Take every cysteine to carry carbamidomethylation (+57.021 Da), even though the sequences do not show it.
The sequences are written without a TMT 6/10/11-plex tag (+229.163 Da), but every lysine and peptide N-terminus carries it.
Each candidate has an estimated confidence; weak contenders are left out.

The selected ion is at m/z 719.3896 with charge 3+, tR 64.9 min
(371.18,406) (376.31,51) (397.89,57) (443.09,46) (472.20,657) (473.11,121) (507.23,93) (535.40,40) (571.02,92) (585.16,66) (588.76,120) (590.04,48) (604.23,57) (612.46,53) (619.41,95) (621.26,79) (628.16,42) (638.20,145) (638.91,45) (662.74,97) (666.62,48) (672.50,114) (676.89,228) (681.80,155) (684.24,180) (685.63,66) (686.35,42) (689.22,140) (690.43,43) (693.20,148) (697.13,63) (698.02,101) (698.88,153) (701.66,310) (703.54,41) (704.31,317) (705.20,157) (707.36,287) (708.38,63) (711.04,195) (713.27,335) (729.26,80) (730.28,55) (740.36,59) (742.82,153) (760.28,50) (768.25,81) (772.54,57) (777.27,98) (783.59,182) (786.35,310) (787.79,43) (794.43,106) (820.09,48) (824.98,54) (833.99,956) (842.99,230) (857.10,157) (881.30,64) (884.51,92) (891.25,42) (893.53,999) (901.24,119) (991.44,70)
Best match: NYPLPSPAATEGGSLTPVR
P(correct): 0.99
PTMs: only the fixed ones
Calculated mass: 2155.1476 Da
Mass error: -0.3 ppm
Share of listed intensity explained: 54%
Cleavages seen: 11 of 18
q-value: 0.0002
Source protein: Regulatory-associated protein of mTOR (Rptor, Q8K4Q0)
Observed mass: 2155.147 Da
Explained peaks: 371.18 is y3+ | 472.20 is y4+ | 473.11 is y4+ M+1 | 507.23 is b2+ | 571.02 is b9++ or y12-H2O++ | 585.16 is y5+ | 604.23 is b3+ | 621.26 is b10++ | 676.89 is b11-H2O++ | 713.27 is p-H2O+++ | 729.26 is y7+ | 742.82 is b13++ | 777.27 is y16++ or b14-H2O++ | 786.35 is y8+ | 833.99 is b15-H2O++ | 842.99 is b15++ | 884.51 is b16-H2O++ or b6-NH3+ | 893.53 is b16++ | 901.24 is b6+ | 991.44 is b18++

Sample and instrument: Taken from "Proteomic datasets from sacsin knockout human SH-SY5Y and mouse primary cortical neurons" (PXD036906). Sample species: Mus musculus. Protein cleavage by trypsin. Peptide fragmentation: CID. Fragment masses are of low resolution, good to about 0.5 m/z.